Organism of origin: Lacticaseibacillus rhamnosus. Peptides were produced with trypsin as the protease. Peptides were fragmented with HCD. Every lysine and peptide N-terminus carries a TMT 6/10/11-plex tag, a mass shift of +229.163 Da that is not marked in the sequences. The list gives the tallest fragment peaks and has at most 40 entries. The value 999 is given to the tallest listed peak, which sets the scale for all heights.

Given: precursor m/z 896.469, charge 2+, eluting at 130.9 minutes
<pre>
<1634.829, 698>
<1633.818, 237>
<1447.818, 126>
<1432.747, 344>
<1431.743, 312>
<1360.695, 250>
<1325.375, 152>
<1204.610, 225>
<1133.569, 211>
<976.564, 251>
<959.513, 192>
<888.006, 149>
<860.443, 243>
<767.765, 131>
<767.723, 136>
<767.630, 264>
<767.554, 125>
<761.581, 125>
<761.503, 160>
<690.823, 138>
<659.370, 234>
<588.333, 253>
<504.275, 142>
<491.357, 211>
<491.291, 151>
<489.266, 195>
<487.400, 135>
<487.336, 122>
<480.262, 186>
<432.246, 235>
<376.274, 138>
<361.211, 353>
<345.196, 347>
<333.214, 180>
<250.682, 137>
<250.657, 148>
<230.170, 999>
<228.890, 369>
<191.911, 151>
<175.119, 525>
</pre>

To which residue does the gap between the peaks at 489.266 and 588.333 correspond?
Subtraction gives 99.067, which matches the residue mass of valine (V) (99.068).

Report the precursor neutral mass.
(m/z − 1.00728) × 2 = 1790.923 Da.

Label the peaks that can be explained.
y1 at 175.119; y4 at 504.275; y10 at 1133.569; y11 at 1204.610; y13 at 1360.695; y14 at 1431.743; b1 at 361.211; b2 at 432.246; b3 at 489.266; b4 at 588.333; b5 at 659.370; b7 at 860.443; b8 at 959.513; a1 at 333.214; whole tag at 230.170; y14 isotope at 1432.747

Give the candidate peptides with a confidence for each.
  MAGVASNVISEISER (0.90)

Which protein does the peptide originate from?
Alpha-ketoacid dehydrogenase subunit beta (E6L36_08115, A0A508YZT9), residues 266 to 280.